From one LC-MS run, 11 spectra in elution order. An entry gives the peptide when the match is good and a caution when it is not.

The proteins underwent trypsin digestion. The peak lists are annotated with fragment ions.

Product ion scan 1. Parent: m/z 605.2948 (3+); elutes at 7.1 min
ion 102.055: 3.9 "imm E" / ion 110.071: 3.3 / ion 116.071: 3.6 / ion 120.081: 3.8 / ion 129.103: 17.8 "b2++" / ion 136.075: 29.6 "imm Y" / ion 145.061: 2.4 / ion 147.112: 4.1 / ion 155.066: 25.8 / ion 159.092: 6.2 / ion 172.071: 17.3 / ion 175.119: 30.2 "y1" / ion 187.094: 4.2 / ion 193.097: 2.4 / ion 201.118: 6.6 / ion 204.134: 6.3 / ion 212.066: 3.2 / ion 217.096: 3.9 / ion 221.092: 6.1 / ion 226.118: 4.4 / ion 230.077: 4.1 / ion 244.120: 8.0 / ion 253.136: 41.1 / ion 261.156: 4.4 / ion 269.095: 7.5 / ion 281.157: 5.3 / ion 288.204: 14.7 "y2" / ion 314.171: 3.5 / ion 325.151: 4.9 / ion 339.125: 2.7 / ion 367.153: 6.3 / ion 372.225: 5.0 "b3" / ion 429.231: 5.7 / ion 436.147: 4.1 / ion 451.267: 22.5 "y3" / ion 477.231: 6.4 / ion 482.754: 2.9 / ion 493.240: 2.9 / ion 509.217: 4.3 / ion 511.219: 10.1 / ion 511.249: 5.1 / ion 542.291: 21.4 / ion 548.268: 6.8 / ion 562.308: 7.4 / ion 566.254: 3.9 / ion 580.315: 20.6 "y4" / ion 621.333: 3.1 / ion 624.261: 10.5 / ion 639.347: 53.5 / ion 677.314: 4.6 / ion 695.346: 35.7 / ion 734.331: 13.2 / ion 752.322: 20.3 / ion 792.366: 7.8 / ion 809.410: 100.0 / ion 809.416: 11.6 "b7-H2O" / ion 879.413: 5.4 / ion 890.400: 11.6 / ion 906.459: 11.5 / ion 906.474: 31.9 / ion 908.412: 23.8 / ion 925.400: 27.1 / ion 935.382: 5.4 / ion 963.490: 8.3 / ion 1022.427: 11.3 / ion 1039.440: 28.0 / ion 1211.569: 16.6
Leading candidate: KKDQTPEDYQEYLR selected as M+1, probability 60%; or KKDQTPEDYQ(+0.98)EYLR, probability 5%
A deamidated peptide is hard to tell from a heavier isotope of the unmodified one.

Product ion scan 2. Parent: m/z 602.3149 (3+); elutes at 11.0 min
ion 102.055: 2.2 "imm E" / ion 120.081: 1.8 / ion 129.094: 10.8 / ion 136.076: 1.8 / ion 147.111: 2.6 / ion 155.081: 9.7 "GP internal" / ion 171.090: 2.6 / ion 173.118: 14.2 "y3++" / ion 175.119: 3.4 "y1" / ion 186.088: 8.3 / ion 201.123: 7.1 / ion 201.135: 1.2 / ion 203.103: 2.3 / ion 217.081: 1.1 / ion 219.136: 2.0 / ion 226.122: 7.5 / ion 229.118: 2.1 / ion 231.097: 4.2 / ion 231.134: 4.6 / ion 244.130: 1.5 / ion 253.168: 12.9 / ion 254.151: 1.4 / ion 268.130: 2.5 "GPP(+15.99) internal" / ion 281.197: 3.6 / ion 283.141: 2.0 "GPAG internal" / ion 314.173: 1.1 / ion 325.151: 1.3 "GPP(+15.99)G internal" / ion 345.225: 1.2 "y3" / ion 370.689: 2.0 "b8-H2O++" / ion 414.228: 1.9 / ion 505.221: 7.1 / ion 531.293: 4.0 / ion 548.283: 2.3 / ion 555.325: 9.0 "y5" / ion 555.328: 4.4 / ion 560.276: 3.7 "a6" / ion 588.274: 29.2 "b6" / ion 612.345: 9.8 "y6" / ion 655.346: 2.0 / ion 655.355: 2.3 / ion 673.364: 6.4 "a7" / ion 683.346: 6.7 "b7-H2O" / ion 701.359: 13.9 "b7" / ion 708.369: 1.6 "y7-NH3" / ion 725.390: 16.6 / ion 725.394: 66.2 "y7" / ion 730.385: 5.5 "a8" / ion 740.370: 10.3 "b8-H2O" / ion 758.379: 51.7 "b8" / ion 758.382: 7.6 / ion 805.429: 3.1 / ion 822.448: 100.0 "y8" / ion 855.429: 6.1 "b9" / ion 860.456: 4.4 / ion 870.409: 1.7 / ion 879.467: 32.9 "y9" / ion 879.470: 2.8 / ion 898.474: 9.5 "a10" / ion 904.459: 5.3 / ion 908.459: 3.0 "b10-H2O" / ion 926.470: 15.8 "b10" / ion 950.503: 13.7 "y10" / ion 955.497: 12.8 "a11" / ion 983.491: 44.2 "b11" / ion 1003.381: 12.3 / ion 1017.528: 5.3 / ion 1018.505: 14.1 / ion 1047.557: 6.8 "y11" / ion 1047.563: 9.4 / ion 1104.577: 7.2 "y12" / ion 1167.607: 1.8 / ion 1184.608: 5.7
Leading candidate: RGSTGEIGPAGPP(+15.99)GPP(+15.99)GLR, probability 70%

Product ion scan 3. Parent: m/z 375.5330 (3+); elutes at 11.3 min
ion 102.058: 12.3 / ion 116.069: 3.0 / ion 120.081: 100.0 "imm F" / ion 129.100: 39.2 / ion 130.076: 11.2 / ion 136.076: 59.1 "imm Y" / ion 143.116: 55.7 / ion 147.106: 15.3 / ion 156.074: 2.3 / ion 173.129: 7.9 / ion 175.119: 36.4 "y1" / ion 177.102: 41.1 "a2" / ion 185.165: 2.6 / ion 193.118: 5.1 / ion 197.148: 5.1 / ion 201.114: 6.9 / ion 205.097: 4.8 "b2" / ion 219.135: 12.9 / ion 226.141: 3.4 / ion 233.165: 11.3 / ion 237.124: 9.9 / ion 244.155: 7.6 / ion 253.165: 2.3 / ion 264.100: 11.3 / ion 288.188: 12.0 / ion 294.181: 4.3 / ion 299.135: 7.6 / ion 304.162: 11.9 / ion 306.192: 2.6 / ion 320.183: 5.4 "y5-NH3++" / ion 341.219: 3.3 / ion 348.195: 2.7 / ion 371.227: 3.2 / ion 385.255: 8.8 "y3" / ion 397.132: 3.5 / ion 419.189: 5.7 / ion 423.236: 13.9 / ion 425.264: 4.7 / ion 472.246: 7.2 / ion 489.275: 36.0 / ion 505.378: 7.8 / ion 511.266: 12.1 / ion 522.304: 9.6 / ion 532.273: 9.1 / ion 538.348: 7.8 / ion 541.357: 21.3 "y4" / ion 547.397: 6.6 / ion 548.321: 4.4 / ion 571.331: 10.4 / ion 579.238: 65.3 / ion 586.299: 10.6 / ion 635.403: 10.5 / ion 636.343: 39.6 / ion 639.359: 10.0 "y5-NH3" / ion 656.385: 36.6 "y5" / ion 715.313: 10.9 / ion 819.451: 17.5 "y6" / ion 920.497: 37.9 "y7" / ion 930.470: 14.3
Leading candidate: GFTYN(+0.98)RPLR, probability 99%

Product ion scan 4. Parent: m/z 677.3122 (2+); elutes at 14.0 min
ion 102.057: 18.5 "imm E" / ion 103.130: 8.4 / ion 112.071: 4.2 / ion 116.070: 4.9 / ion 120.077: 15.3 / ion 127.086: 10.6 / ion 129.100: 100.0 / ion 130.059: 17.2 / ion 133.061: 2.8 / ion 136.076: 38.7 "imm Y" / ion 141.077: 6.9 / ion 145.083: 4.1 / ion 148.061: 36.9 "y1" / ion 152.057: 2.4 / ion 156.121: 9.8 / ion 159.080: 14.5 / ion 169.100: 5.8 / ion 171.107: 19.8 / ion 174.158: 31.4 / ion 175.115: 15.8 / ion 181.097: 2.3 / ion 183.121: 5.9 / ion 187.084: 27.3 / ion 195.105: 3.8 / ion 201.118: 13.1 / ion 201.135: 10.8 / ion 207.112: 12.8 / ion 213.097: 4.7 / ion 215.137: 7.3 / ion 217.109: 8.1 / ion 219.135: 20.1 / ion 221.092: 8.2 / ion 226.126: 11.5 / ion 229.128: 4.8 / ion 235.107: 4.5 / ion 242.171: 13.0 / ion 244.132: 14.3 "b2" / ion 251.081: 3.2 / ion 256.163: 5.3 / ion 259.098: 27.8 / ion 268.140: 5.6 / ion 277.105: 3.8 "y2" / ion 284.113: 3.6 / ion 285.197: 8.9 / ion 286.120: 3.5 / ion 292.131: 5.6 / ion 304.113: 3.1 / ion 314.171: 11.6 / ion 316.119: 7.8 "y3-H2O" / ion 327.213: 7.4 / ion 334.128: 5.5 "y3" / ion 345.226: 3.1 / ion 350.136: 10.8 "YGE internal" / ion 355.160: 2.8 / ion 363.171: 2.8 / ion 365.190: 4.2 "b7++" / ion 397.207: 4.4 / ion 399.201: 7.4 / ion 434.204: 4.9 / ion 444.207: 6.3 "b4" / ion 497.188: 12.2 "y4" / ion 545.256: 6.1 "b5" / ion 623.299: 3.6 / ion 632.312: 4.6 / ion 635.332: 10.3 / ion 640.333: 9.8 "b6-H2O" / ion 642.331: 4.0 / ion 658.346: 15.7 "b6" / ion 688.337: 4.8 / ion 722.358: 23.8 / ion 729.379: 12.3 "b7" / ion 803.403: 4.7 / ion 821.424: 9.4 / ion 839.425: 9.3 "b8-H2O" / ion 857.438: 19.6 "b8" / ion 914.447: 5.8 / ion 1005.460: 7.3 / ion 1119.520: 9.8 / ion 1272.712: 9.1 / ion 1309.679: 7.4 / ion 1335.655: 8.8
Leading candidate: DKAETLAQYGEE, probability 99%

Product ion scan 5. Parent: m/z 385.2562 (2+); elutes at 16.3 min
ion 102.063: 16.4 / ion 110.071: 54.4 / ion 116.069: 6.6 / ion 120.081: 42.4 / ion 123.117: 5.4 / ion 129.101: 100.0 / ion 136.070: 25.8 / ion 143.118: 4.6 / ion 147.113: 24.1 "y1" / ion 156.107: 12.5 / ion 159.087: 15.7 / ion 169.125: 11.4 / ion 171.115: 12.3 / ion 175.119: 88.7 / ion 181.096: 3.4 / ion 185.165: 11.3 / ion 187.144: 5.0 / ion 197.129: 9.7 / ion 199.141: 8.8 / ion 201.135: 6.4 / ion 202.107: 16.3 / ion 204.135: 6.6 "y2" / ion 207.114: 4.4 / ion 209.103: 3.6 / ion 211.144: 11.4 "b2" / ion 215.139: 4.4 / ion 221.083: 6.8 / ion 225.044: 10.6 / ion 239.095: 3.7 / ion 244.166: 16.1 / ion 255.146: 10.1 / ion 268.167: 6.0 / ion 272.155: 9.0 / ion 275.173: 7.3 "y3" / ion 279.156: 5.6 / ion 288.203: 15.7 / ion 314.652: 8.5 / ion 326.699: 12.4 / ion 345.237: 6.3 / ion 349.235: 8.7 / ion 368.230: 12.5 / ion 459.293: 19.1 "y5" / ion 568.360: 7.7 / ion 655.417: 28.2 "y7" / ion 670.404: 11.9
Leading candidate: LPVALAGK selected as M+1, probability 75%; or IPVAIAGK selected as M+1, probability 15%
These differ only by I and L, which have the same mass.

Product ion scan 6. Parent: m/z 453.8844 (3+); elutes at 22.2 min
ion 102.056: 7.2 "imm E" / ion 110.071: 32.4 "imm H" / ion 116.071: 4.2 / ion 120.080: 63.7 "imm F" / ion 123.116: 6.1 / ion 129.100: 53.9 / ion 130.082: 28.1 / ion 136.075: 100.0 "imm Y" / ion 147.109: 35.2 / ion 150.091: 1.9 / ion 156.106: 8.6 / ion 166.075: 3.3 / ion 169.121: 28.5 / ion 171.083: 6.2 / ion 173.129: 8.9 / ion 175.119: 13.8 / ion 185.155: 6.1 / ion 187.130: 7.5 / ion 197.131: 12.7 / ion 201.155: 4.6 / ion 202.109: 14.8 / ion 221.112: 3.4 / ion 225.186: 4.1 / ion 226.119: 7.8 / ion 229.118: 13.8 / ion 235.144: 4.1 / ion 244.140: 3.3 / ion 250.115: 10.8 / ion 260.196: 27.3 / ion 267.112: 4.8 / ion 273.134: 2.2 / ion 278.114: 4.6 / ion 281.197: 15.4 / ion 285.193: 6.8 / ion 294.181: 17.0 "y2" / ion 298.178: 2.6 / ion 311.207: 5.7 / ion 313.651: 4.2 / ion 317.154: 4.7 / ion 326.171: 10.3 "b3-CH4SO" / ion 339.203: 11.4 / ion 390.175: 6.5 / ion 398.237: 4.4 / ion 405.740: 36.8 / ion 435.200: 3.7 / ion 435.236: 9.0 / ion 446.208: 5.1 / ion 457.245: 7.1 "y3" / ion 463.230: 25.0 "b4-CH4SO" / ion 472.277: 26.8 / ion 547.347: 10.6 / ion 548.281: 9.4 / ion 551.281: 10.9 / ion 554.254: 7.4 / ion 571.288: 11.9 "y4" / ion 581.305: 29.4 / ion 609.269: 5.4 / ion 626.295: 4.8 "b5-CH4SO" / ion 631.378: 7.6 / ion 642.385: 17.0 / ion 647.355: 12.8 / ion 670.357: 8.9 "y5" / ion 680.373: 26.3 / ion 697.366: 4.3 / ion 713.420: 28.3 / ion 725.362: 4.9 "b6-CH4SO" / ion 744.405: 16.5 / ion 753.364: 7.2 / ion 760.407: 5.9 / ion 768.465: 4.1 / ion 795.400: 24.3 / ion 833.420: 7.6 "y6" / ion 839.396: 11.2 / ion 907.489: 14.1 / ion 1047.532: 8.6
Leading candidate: M(+15.99)LEHYVNYFK, probability 95%

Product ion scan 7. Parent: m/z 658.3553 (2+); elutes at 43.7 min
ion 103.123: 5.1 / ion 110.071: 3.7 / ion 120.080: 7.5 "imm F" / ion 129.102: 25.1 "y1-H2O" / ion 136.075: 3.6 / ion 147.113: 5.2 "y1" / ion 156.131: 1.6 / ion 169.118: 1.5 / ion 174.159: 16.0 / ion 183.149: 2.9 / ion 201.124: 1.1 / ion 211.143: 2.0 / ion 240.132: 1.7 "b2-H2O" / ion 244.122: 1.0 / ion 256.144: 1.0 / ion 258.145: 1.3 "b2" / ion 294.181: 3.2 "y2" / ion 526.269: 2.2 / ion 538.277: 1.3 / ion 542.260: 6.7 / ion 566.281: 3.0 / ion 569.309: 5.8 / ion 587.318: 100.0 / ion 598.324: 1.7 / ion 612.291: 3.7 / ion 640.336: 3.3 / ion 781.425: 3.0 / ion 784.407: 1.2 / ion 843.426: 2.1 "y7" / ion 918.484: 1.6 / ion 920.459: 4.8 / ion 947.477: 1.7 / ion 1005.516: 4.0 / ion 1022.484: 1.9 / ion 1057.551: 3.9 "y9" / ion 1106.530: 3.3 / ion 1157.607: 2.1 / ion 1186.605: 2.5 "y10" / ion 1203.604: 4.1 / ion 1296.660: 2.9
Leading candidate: KETLSFLDSFK selected as M+1, probability 80%

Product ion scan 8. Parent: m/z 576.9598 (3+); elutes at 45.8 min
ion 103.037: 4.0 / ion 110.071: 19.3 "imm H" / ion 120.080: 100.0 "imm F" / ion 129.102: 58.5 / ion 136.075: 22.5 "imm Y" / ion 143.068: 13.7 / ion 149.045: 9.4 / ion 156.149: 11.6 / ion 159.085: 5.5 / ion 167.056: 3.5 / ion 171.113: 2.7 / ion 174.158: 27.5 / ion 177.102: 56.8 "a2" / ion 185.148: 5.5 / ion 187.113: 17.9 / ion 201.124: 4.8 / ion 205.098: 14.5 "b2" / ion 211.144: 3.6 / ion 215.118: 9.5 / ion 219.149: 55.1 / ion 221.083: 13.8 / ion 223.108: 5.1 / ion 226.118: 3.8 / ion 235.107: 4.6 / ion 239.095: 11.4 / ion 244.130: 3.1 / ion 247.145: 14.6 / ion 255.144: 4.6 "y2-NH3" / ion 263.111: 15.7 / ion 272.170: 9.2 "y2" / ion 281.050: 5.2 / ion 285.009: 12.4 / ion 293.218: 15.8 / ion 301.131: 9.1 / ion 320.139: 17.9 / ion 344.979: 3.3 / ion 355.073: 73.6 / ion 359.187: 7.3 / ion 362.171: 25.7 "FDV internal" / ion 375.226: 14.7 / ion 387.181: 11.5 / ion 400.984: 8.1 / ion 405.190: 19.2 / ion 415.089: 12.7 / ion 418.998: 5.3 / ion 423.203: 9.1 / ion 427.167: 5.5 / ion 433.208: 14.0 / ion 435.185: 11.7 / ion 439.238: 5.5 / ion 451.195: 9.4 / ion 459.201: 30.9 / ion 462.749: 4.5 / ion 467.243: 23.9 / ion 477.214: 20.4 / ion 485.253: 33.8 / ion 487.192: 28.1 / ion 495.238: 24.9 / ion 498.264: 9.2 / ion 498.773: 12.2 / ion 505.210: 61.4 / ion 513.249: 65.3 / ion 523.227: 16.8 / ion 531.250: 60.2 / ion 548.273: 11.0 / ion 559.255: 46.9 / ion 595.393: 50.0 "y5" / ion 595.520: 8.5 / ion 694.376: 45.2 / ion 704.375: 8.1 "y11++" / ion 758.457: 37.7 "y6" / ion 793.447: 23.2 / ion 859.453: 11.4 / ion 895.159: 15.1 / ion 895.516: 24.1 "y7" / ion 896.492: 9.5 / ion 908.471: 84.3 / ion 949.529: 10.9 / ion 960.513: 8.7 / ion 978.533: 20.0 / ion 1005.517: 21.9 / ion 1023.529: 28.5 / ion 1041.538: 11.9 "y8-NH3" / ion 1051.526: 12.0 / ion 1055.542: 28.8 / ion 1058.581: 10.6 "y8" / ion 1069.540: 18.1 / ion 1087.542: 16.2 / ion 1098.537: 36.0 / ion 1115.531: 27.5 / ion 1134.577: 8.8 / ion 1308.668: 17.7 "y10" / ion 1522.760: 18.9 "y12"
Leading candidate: GFDVSYYHYPLIPR selected as M+2, probability 95%

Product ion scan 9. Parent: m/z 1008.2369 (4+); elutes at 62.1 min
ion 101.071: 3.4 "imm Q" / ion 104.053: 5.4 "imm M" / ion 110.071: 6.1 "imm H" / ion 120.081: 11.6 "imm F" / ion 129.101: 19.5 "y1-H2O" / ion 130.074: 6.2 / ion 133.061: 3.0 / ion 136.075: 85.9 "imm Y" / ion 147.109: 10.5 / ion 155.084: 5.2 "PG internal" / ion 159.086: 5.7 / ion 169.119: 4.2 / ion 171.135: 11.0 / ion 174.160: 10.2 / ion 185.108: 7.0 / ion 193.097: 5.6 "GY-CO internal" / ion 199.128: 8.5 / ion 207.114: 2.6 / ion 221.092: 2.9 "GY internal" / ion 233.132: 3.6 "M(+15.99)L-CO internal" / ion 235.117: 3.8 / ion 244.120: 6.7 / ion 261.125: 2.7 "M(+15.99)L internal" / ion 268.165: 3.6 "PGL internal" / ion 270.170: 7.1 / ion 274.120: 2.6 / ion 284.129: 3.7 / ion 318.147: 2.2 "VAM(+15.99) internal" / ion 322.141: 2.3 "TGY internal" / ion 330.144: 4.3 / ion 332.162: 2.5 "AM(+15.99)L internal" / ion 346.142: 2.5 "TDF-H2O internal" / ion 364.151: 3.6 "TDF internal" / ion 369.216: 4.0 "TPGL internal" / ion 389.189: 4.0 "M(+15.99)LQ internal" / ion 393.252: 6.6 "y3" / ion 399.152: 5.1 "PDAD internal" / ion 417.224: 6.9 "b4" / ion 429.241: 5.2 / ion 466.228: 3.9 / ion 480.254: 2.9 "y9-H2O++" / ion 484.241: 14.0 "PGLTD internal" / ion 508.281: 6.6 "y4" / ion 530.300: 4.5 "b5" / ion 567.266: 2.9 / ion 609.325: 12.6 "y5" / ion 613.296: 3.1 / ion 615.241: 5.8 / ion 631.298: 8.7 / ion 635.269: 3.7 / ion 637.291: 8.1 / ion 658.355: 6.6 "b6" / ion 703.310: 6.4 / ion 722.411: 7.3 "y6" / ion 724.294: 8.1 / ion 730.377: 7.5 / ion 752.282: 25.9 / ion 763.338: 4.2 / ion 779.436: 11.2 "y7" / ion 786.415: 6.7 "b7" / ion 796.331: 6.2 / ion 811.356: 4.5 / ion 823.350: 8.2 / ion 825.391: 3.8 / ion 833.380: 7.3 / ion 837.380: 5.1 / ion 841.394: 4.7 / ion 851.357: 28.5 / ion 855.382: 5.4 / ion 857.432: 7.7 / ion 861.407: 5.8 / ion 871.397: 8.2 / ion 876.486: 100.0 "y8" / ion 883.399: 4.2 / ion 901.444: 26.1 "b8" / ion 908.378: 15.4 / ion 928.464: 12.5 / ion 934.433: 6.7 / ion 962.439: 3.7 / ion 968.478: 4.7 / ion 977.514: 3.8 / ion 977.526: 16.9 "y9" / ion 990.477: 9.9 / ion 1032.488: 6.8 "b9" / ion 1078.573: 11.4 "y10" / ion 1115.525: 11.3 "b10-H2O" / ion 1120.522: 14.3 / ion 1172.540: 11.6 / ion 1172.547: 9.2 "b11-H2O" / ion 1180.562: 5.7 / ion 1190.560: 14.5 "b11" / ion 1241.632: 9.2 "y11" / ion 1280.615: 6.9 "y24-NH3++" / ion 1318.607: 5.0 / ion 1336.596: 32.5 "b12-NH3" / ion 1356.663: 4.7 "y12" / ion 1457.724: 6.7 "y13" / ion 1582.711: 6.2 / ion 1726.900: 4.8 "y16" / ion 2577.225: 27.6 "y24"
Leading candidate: VVAM(+15.99)LQQDMTGYVPDADSEHVGVITDYTTPGLTDFVK selected as M+1, probability 99%

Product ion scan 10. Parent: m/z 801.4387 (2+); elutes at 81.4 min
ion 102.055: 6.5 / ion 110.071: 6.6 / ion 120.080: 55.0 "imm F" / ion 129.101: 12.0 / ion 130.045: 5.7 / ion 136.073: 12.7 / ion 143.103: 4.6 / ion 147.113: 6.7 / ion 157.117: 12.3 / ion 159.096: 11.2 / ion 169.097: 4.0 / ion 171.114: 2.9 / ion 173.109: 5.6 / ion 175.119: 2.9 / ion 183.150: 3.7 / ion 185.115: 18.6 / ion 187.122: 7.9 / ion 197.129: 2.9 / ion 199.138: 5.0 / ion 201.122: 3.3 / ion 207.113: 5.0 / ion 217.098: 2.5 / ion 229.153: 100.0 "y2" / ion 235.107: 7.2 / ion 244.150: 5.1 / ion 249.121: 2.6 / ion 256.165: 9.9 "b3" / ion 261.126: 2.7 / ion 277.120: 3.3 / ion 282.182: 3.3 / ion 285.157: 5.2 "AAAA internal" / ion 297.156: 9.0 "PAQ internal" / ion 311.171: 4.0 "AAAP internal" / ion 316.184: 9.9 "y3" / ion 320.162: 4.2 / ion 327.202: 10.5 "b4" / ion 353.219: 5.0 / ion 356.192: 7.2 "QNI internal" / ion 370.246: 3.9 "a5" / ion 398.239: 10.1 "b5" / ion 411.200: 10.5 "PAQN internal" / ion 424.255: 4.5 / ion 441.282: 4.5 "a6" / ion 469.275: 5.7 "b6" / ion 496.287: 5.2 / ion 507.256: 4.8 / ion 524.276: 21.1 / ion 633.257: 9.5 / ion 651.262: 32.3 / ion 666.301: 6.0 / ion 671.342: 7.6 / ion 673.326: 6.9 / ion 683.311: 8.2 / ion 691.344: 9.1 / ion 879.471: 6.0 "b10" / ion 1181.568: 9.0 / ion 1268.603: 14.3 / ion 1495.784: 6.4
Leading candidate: ALAAAAPAQNIFFSPL, probability 85%

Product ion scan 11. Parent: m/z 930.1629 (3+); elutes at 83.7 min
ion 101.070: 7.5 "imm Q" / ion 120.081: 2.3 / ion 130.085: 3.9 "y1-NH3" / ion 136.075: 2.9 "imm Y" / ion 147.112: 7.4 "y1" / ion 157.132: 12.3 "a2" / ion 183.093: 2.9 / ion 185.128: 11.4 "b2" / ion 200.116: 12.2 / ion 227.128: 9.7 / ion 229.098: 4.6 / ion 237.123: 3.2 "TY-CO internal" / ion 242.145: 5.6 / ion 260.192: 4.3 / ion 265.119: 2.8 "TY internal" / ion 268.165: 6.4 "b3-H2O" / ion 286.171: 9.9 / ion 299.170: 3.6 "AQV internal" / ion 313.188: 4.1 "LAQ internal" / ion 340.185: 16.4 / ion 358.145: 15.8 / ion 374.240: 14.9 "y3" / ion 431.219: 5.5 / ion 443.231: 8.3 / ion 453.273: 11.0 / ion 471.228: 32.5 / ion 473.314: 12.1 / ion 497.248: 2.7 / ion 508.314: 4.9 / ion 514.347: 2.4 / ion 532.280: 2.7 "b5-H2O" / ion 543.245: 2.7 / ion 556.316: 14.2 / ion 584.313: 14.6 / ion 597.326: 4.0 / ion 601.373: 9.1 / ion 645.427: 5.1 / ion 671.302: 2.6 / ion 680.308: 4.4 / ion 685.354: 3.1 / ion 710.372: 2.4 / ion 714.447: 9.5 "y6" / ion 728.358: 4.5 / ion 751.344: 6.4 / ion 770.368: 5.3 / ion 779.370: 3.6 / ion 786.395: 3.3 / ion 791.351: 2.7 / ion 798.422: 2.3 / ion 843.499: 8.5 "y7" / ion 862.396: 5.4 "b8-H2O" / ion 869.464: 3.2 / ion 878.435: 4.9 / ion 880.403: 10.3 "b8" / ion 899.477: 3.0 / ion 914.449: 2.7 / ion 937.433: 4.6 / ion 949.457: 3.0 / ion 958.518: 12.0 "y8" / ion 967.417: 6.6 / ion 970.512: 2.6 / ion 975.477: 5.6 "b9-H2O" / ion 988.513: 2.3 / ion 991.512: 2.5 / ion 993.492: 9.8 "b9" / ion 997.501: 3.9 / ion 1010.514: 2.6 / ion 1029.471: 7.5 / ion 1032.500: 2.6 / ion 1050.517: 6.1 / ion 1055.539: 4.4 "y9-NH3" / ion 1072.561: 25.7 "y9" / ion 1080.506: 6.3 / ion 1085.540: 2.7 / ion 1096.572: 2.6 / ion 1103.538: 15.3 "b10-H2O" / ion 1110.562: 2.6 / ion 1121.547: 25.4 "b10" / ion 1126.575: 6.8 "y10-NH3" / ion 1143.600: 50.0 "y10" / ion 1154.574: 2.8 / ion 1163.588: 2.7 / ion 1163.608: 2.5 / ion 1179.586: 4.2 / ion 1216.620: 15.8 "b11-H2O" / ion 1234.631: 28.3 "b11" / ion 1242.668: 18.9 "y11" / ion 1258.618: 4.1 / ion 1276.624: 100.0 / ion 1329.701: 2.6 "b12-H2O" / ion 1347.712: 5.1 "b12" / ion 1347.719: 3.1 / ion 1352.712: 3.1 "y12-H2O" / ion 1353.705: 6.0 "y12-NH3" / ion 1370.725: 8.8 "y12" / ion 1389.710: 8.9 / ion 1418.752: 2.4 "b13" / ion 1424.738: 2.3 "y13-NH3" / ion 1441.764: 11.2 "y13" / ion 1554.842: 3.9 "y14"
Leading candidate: ALTYTSDQLQLLAQVANDELQVNIK, probability 99%